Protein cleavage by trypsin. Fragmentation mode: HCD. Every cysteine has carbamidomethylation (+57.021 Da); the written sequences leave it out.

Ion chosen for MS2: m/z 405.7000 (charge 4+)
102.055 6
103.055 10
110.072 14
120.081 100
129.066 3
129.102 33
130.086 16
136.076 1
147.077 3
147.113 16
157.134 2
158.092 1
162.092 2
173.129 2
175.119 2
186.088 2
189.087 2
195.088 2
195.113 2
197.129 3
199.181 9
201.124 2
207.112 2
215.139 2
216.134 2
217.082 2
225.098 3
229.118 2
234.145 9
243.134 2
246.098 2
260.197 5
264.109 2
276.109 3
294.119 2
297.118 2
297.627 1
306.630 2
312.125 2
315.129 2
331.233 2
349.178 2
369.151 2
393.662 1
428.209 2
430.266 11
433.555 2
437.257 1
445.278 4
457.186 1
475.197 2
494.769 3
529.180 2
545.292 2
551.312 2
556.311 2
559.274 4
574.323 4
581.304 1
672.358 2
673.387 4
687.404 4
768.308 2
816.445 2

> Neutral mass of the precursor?
Subtract 1.00728 from the m/z and multiply the result by 4: 1618.771 Da.

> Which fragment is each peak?
- 147.11: y1
- 260.20: y2
- 331.23: y3
- 445.28: y4
- 574.32: y5
- 687.40: y6
- 816.45: y7
- 581.30: y10^2
- 433.56: y11^3
- 129.10: y1-H2O
- 130.09: y1-NH3
- 556.31: y5-H2O
- 207.11: a2
- 158.09: internal NA-CO
- 186.09: internal NA
- 195.09: internal HG
- 215.14: internal EL-CO
- 225.10: internal SH
- 243.13: internal EL
- 297.12: internal ENA-H2O
- 315.13: internal ENA
- 369.15: internal SSHG
- 475.20: internal GCKE
- 102.06: immonium E
- 110.07: immonium H
- 120.08: immonium F

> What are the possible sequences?
FSSHGCKELENALK 99%

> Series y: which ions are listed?
y1, y2, y3, y4, y5, y6, y7, y10 and y11.

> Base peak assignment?
The peak at m/z 120.081 is assigned to immonium F, which represents the immonium ion of phenylalanine.

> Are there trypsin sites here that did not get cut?
Yes, 1: after K7.